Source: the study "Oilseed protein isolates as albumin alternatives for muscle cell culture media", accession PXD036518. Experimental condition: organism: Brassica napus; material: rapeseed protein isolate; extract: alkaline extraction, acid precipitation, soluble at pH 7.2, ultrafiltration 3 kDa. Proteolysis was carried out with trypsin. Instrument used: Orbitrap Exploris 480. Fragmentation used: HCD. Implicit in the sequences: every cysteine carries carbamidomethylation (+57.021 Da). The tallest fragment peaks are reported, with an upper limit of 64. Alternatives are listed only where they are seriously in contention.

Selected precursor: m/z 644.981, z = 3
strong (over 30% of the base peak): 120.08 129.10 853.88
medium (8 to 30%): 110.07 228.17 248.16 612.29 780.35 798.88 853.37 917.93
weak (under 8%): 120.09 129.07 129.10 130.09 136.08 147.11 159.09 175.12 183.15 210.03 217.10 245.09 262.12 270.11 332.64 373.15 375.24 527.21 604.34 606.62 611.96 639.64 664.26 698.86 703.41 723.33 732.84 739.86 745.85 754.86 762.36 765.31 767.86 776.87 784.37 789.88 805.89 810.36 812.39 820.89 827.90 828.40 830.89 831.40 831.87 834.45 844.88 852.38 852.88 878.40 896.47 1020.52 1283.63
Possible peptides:
- FNQM[+15.9949]ISNWKEDYITK (prob. 0.90)
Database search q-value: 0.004; Precursor neutral mass: 1931.921 Da; Residues whose order the peaks leave open: F1-N2, Q3-M4, S6-W8, K9-I13
Peak annotations: imm(F) (120.08), y1-H2O (129.10), y1-NH3 (130.09), imm(Y) (136.08), y1 (147.11), imm(W) (159.09), b2-NH3 (245.09), y2 (248.16), b2 (262.12), b3-NH3 (373.15), y11²⁺ (698.86), y13-NH3²⁺ (827.90), y13-NH3²⁺+i (828.40), y7 (896.47), y10 (1283.63)